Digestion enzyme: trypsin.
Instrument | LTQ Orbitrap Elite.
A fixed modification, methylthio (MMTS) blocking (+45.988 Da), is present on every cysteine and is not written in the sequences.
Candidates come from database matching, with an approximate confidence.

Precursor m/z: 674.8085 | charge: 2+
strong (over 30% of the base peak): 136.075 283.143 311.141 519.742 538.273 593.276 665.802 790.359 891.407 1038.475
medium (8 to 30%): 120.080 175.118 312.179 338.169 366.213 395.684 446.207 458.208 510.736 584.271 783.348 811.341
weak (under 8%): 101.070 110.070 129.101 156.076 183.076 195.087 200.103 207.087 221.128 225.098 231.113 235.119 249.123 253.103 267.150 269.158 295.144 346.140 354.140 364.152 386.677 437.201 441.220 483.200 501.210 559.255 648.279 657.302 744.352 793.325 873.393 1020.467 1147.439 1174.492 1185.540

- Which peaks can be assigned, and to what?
  175.118 is y1 +R, 312.179 is y2 +H, 441.220 is y3 +E, 538.273 is y4 +P, 338.169 is y5(2+) +H, 790.359 is y6 +N[Deamidated], 395.684 is y6(2+), 891.407 is y7 +T, 446.207 is y7(2+), 1038.475 is y8 +F, 519.742 is y8(2+), 1185.540 is y9 +F, 593.276 is y9(2+), 311.141 is b2 +YF, 458.208 is b3 +F, 559.255 is b4 +T, 811.341 is b6 +N[Deamidated]H, 1174.492 is b9 +PEH, 386.677 is y6-H2O(2+), 873.393 is y7-H2O, 437.201 is y7-H2O(2+), 1020.467 is y8-H2O, 510.736 is y8-H2O(2+), 584.271 is y9-H2O(2+), 793.325 is b6-H2O, 283.143 is a2, 783.348 is a6, 665.802 is p-H2O(2+), 221.128 is internal FT-CO, 231.113 is internal FT-H2O, 235.119 is internal HP, 249.123 is internal FT, 267.150 is internal FF-CO, 295.144 is internal FF, 346.140 is internal FTN[Deamidated]-H2O, 354.140 is internal TN[Deamidated]H, 364.152 is internal FTN[Deamidated], 501.210 is internal FTN[Deamidated]H, 110.070 is Imm-H, 120.080 is Imm-F, 136.075 is Imm-Y

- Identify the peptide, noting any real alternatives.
  YFFTN[Deamidated]HPEHR - secure, 99%

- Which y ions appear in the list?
  y1, y2, y3, y4, y5, y6, y7, y8 and y9.